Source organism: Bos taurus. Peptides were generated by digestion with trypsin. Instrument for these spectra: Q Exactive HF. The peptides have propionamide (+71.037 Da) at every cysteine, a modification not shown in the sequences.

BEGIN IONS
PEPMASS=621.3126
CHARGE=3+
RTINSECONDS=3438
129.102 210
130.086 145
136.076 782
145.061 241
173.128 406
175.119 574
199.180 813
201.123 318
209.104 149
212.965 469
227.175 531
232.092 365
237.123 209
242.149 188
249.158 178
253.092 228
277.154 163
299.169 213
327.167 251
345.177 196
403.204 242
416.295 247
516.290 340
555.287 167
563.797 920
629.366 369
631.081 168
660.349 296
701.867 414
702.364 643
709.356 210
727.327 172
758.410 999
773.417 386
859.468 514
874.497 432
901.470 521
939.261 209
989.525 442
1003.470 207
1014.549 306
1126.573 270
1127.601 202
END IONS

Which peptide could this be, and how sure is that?
1. AHTQALSMYTELLNNR (high, 99%)

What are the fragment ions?
- 136.08: immonium Y
- 175.12: y1
- 209.10: b2
- 403.20: y3
- 516.29: y4
- 629.37: y5
- 709.36: b7
- 758.41: y6
- 859.47: y7
- 1003.47: b9
Likely interfering peptide: SGSLLYLHDTLEDIKR (3+), giving b2 145.06, b3 232.09, b4 345.18, y3 416.30, y7 874.50, y8 989.53